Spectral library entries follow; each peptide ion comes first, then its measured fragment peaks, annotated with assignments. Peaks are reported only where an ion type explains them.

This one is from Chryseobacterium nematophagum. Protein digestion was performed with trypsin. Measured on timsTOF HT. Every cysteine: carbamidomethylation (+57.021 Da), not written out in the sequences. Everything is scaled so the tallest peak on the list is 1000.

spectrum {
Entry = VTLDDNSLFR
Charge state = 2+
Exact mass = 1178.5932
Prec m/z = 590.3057
296.200 <26> b3-H2O
322.189 <28> y2
432.140 <19> internal DDNS
435.273 <57> y3
522.305 <116> y4
619.325 <30> y5-NH3
636.347 <313> y5
641.279 <25> b6-NH3
727.322 <23> b7-H2O
733.362 <36> y6-H2O
734.344 <22> y6-NH3
751.376 <430> y6
866.402 <731> y7
961.473 <48> y8-H2O
962.454 <24> y8-NH3
979.483 <1000> y8
1063.510 <26> y9-NH3
1080.526 <337> y9
1179.596 <34> p
}
How sure: very high, 99%